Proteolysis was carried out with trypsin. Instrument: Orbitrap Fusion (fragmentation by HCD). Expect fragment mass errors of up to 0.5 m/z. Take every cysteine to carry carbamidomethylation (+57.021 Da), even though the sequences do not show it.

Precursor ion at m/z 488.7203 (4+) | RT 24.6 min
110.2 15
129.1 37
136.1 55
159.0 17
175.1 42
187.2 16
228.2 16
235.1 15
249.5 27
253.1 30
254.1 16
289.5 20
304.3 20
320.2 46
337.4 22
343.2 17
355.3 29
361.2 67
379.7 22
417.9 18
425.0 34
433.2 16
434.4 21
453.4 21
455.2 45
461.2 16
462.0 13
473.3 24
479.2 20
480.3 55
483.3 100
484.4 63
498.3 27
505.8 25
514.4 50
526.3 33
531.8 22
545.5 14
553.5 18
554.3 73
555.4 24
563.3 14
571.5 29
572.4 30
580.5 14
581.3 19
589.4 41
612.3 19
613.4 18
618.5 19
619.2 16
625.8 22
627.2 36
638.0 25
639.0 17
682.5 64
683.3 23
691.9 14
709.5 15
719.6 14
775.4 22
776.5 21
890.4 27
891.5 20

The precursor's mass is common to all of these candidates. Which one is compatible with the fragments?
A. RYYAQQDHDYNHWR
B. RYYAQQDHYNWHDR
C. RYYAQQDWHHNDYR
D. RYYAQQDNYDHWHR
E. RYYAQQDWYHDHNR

Select A (RYYAQQDHDYNHWR).

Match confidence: 0.99
Fragment matches: [(483.3, "b(3)"), (554.3, "b(4)"), (361.2, "y(2)"), (682.5, "b(5)"), (480.3, "y(3)-H2O"), (136.1, "imm(Y)"), (514.4, "y(7)++"), (320.2, "b(2)"), (455.2, "a(3)"), (175.1, "y(1)"), (589.4, "b(9)++"), (129.1, "a(1)"), (498.3, "y(3)"), (890.4, "y(6)"), (555.4, "b(4) iso1"), (683.3, "b(5) iso1"), (775.4, "y(5)"), (531.8, "b(8)++"), (612.3, "y(4)"), (159.0, "imm(W)"), (343.2, "y(2)-H2O or y(7)+++"), (110.2, "imm(H)")]